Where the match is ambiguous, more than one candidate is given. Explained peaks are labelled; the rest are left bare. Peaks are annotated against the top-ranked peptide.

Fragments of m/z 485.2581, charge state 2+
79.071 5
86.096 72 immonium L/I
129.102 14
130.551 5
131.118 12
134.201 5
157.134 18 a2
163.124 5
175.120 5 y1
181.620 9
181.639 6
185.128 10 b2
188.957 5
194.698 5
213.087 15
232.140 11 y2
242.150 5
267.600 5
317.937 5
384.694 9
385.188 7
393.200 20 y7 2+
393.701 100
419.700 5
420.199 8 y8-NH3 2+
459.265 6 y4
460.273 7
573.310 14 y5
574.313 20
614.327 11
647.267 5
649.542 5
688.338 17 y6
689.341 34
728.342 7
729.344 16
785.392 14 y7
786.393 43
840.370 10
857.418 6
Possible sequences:
- IAPDNNIGR (very strong)
Modifications: none
Calculated monoisotopic mass: 968.5039 Da
Mass error: -2.4 ppm
Matched intensity: 34%
Backbone bonds with an ion: 6 of 8
Order not fixed by the main ion series: I1-A2, N6-I7

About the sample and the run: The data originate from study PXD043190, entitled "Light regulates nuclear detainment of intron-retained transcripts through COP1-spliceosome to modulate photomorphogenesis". Species of origin: Arabidopsis thaliana. Experimental condition: genotype: DCS1 overexpression (YFP tag); treatment: immunoprecipitation bait DCS1 (YFP tag). Digest: trypsin. Mass spectrometer Orbitrap Fusion, fragmentation HCD.